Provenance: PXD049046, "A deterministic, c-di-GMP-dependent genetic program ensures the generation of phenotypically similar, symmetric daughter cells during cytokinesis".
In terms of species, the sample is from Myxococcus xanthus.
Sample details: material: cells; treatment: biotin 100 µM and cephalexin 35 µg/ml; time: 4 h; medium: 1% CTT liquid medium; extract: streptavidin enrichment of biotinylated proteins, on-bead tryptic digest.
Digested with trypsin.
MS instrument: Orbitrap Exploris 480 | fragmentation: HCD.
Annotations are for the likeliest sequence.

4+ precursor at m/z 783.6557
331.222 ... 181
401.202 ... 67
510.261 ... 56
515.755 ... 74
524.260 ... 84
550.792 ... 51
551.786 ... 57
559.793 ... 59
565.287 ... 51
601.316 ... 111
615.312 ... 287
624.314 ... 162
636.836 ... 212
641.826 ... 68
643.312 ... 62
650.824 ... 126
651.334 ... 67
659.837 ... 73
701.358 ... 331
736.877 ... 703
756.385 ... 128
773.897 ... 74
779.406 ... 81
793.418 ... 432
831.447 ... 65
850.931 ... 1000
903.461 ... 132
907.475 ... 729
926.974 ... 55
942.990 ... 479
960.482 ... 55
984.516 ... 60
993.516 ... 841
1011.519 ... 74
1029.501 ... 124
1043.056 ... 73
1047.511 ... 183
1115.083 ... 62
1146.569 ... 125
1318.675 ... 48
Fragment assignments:
ion	m/z
y2	331.222
y7	831.447
y10(2+)	551.786
y11(2+)	601.316
y12(2+)	636.836
y13(2+)	701.358
y14(2+)	736.877
y15(2+)	793.418
y16(2+)	850.931
y17(2+)	907.475
y18(2+)	942.990
y19(2+)	993.516
y20(2+)	1043.056
y22(2+)	1115.083
y29(3+)	1011.519
b6	643.312
b7	756.385
b8	903.461
b9	960.482
b10	1047.511
b10(2+)	524.260
b11	1146.569
b12(2+)	624.314
b13	1318.675
b13(2+)	659.837
b15(2+)	773.897
y19-H2O(2+)	984.516
b10-H2O	1029.501
b10-NH3(2+)	515.755
b11-NH3(2+)	565.287
b12-H2O(2+)	615.312
b13-H2O(2+)	650.824
b13-NH3(2+)	651.334
precursor-NH3(4+)	779.406
internal TALD	401.202
Top hit: VGDQDKLFGSVTALDIAEAVAAEGQSIDRR (0.99)
Elemental formula: C133H219N39O48
Calculated mass: 3130.5895 Da
Matched intensity: 96%
Bond coverage: 18 of 29
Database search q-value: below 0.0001
From protein: Large ribosomal subunit protein bL9 (rplI, Q1D289)
Position in protein: 83-112
Species: Myxococcus xanthus
Order not fixed by the main ion series: G2-K6, A21-E23, G24-D28